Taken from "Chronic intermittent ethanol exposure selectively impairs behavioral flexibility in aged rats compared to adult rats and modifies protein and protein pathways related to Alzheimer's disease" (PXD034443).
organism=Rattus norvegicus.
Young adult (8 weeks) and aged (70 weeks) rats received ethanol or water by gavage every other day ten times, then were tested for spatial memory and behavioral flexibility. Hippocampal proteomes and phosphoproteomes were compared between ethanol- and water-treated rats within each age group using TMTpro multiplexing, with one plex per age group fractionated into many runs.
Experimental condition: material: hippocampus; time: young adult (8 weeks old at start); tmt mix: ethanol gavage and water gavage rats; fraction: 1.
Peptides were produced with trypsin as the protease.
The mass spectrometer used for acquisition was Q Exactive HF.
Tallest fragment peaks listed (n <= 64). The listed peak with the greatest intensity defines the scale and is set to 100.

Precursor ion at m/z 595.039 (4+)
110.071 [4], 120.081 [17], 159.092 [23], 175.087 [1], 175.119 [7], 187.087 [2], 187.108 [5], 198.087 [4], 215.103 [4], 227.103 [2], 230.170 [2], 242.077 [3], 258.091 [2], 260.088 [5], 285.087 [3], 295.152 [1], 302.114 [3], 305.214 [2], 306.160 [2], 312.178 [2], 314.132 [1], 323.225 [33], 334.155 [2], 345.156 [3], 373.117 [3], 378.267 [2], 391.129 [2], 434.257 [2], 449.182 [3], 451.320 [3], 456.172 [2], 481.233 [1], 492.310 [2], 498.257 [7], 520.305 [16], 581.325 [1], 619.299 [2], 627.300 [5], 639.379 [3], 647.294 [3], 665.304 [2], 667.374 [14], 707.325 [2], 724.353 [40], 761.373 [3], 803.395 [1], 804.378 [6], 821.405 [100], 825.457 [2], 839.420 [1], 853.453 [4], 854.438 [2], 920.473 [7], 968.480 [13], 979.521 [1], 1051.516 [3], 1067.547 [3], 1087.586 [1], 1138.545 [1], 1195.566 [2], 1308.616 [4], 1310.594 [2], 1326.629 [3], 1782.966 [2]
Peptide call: [TMTpro]-NTFWDVDGSMVPPEWHR
Est. probability: 0.99
Mods: a TMTpro tag on the N-terminus | Elemental formula: C102[13C]7H154N26[15N]2O30S | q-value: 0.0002 | Protein match: NADH dehydrogenase [ubiquinone] 1 alpha subcomplex subunit 12 (Ndufa12, F1LXA0) | Measured neutral mass: 2376.127 Da | Order not fixed by the main ion series: N1-T2
What each peak is: 175.119 = y1+; 312.178 = y2+; 498.257 = y3+; 627.300 = y4+; 724.353 = y5+; 821.405 = y6+; 920.473 = y7+; 1051.516 = y8+; 1138.545 = y9+; 1195.566 = y10+; 1310.594 = y11+; 520.305 = b2+; 667.374 = b3+; 853.453 = b4+; 968.480 = b5+; 1067.547 = b6+; 1326.629 = b9+; 295.152 = y2-NH3+; 481.233 = y3-NH3+; 707.325 = y5-NH3+; 803.395 = y6-H2O+; 804.378 = y6-NH3+; 1308.616 = b9-H2O+; 492.310 = a2+; 639.379 = a3+; 825.457 = a4+; 187.108 = int DV-CO; 215.103 = int DV; 227.103 = int PE; 242.077 = int DGS-H2O; 260.088 = int DGS; 302.114 = int WD; 306.160 = int FW-CO; 334.155 = int FW; 391.129 = int DGSM; 449.182 = int FWD; 647.294 = int PPEWH; 110.071 = immonium H; 120.081 = immonium F; 159.092 = immonium W; 305.214 = whole tag